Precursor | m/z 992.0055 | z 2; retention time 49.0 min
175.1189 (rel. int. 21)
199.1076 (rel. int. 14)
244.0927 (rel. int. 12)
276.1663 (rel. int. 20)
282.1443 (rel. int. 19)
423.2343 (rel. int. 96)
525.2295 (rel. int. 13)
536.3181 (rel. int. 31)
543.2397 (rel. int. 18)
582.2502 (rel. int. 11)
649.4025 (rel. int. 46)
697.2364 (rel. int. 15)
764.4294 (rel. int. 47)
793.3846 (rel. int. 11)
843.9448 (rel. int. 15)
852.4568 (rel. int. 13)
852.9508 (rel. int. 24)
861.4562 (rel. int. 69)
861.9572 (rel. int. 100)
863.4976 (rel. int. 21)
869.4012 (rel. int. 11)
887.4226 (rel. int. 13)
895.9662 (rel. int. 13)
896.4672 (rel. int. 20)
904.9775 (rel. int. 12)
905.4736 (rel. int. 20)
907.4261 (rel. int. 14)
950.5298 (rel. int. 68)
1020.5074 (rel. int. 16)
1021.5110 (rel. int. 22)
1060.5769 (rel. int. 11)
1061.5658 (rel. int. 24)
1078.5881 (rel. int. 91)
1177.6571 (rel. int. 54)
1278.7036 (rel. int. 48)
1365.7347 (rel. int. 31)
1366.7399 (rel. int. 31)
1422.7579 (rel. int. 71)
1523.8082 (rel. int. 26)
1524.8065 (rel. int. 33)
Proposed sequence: SSSPTTGSTVQSVDLIFTR (almost certain, 99%)
PTMs: none | Elemental formula: C84H139N23O32 | Theoretical neutral mass: 1981.9956 Da | Precursor error: +0.4 ppm | Species: Homo sapiens
Annotated peaks: 175.1189 = y1, 276.1663 = y2, 423.2343 = y3, 536.3181 = y4, 649.4025 = y5, 764.4294 = y6, 863.4976 = y7, 950.5298 = y8, 1078.5881 = y9, 1177.6571 = y10, 1278.7036 = y11, 1365.7347 = y12, 1422.7579 = y13, 1523.8082 = y14, 861.4562 = y16(2+), 904.9775 = y17(2+), 1060.5769 = y9-H2O, 1061.5658 = y9-NH3, 852.4568 = y16-H2O(2+), 852.9508 = y16-NH3(2+), 895.9662 = y17-H2O(2+), 896.4672 = y17-NH3(2+), 244.0927 = b3-H2O, 543.2397 = b6-H2O, 199.1076 = int. PT, 861.9572 = y16(2+) M+1, 905.4736 = y17(2+) M+1, 1366.7399 = y12 M+1, 1524.8065 = y14 M+1

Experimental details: This one is from Homo sapiens. The spectra were recorded with HCD fragmentation.